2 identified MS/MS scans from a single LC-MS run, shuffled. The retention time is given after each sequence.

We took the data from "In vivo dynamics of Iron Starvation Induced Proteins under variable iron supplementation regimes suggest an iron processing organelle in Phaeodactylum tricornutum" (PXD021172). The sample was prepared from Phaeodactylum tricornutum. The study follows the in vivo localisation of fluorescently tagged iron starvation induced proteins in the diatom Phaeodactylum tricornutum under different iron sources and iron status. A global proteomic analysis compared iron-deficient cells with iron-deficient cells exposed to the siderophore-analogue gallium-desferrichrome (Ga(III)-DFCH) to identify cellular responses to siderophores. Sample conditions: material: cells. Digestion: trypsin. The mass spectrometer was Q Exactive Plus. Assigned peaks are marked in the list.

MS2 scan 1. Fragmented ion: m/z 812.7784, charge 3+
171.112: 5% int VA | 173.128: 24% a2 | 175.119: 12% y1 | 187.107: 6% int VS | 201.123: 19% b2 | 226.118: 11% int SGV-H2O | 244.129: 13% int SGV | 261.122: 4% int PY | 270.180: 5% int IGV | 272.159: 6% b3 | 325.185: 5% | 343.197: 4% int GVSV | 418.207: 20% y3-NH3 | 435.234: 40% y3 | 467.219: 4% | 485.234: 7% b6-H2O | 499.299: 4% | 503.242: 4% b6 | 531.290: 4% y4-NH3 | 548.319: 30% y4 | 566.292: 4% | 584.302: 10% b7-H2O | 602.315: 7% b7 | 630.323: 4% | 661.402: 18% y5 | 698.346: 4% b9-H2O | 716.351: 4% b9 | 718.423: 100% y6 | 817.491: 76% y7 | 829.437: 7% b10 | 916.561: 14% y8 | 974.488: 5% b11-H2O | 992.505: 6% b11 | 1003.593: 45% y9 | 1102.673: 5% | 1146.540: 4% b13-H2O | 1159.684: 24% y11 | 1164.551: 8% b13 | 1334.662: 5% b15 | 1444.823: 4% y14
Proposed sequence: TVASSGVGGLYN(deam)GIGVSVVGIIPYR
Confidence: high, 95%
Elution time: 77.2 minutes

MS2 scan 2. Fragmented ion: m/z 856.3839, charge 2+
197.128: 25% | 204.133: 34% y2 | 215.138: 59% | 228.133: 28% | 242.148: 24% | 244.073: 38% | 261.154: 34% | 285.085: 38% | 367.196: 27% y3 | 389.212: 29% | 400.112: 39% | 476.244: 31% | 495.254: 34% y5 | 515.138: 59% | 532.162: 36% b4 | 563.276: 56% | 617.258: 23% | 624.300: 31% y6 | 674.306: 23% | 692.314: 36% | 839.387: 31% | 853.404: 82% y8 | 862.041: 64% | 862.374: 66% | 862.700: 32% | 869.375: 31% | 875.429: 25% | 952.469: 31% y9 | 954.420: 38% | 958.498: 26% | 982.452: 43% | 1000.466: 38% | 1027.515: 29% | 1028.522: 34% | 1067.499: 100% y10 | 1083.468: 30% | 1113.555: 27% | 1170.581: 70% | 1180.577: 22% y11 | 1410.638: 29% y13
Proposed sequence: WDDDIDVTQEGAYGK
Confidence: high, 90%
Elution time: 47.5 minutes